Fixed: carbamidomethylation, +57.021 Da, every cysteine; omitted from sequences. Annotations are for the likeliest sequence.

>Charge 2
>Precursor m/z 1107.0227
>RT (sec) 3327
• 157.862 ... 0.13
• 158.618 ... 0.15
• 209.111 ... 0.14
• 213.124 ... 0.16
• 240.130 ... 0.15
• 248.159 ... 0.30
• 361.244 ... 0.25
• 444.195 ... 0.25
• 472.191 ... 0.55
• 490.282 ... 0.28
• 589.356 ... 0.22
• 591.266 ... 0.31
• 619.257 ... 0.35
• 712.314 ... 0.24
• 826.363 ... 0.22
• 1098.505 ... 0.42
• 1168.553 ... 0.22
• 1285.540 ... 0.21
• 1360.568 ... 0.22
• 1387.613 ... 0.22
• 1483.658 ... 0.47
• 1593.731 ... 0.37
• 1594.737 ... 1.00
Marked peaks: 248.159 (y2+ +TK) | 361.244 (y3+ +L) | 490.282 (y4+ +E) | 589.356 (y5+ +V) | 1168.553 (y10+) | 1483.658 (y13+ +GEE) | 1593.731 (y14-H2O+) | 1594.737 (y14-NH3+) | 1098.505 (precursor-NH3++)
Assignment: VDASTQKGEESETFDVELTK (0.90)
Modifications: none
Theoretical neutral mass: 2212.0383 Da
Precursor error: -3.4 ppm
Explained intensity: 52%
Cleavages seen: 6 of 19
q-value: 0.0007
Source protein: Multiple PDZ domain protein (MPDZ, O75970)
Protein's organism: Homo sapiens

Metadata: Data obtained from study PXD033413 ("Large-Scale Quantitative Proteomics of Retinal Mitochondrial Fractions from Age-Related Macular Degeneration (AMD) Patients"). The sample was taken from Homo sapiens. Experimental condition: material: retinal pigment epithelium, organelle-enriched fraction; clinical group: early AMD (Minnesota Grading System stage 2). The protein sample was treated with trypsin for digestion. The instrument was Orbitrap Fusion Lumos.